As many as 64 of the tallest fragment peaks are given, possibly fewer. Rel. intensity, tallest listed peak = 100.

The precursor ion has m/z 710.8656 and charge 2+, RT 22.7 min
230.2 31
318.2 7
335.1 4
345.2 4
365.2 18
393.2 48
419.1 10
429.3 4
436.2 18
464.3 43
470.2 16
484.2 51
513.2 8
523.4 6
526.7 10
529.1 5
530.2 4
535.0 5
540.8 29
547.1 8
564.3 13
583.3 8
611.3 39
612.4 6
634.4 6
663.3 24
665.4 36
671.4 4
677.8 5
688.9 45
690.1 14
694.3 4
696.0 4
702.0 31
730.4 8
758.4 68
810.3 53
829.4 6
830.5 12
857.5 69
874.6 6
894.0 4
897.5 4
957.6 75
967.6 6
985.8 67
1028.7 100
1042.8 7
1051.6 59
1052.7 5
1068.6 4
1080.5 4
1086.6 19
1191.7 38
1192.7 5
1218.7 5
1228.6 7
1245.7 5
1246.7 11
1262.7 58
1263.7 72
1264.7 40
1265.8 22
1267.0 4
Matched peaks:
y(2) +C(cam)R 335.1
y(3) +T 436.2
y(4) +Q 564.3
y(5) +V 663.3
y(6) +F 810.3
y(7) +F 957.6
b(1) +(tmt)-Y 393.2
b(2) +A 464.3
b(3) +F 611.3
b(4) +F 758.4
b(5) +V 857.5
b(7) +QT 1086.6
b(8) +C(cam) 1246.7
y(2)-17 318.2
y(3)-17 419.1
y(7)-18^2 470.2
b(6)-18 967.6
b(7)-18 1068.6
b(8)-18 1228.6
a(1) 365.2
a(3) 583.3
a(4) 730.4
a(5) 829.4
a(8) 1218.7
p-18^2 702.0
b(3) 13C 612.4
Shortlist:
  (tmt)-YAFFVQTC(cam)R, probability 0.99
PTMs: a TMT 6/10/11-plex tag on the N-terminus and carbamidomethylation on C8
Precursor mass error: -0.4 ppm
Cleavages seen: 8 of 8
Termini: one end was not made by the enzyme
Order not fixed by the main ion series: none

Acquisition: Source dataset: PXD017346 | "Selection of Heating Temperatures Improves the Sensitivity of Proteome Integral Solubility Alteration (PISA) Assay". Taxon: Homo sapiens. Sample details: material: cell line lysate. Protease for the digest: trypsin. These are CID spectra acquired on Orbitrap Fusion. Fragment tolerance: 0.5 m/z.